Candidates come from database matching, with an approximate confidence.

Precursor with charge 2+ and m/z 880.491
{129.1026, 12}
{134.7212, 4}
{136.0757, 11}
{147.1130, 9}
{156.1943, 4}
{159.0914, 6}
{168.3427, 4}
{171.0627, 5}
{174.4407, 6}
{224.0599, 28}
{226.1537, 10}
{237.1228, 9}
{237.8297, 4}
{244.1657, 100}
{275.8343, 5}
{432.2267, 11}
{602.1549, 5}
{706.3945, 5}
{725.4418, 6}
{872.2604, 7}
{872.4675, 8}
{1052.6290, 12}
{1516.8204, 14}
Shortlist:
  (carb)-RLGILEIVDYIGMPK (confidence 30%)
Observed mass: 1758.967 Da
Fragment matches: 147.1130: y1 +K, 244.1657: y2 +P, 432.2267: y4 +GM, 1516.8204: b13, 129.1026: y1-H2O, 226.1537: y2-H2O, 136.0757: imm Y

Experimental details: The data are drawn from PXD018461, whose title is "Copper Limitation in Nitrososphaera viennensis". The sample is from Nitrososphaera viennensis EN76. Experimental condition: strain: EN76; material: cells; treatment: copper limitation (TETA chelator); time: 13 days; extract: TRIzol protein extract. Enzyme: trypsin. Acquisition instrument: Q Exactive Plus. Multiply charged fragments may be listed at their singly charged m/z, since the data were charge-deconvoluted.